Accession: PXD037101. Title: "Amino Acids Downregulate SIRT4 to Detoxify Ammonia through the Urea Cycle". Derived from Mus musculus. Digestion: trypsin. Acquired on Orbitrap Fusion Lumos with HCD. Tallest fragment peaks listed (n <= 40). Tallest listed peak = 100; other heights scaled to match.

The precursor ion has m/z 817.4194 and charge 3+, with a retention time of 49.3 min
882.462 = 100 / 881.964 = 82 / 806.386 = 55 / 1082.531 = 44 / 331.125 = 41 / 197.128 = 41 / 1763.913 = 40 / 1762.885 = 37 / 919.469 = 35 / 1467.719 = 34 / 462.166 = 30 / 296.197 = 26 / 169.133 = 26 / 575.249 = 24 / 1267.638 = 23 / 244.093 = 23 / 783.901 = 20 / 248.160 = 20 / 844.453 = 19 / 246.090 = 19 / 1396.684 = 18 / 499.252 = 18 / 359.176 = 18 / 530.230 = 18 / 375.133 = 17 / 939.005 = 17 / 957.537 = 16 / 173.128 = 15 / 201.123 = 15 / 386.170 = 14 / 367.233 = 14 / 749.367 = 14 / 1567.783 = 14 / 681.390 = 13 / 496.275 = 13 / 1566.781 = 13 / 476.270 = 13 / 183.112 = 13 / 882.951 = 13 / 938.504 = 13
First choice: ISENMIPVVAEK[+57.0215]YLGGTDDLTK (confidence 90%)
Theoretical neutral mass: 2449.2410 Da
Matched intensity: 83%
Bonds covered: 13 of 21
Taxon: Mus musculus
Annotated peaks: 169.133 -> int PV-28, 173.128 -> a2, 183.112 -> b2-18, 197.128 -> int PV, 201.123 -> b2, 244.093 -> int EN, 246.090 -> int NM, 248.160 -> y2, 296.197 -> int PVV, 331.125 -> int SEN, 359.176 -> int NMI, 367.233 -> int PVVA, 375.133 -> int ENM, 462.166 -> int SENM, 476.270 -> y4, 496.275 -> int PVVAE, 575.249 -> b5, 681.390 -> int PVVAEK[+57.0215], 749.367 -> y7, 783.901 -> y14^2, 806.386 -> y8, 881.964 -> y16^2, 882.462 -> y16^2 13C, 919.469 -> y9, 938.504 -> y17^2, 939.005 -> y17^2 13C, 1082.531 -> y10, 1267.638 -> y11, 1396.684 -> y12, 1467.719 -> y13, 1566.781 -> y14, 1567.783 -> y14 13C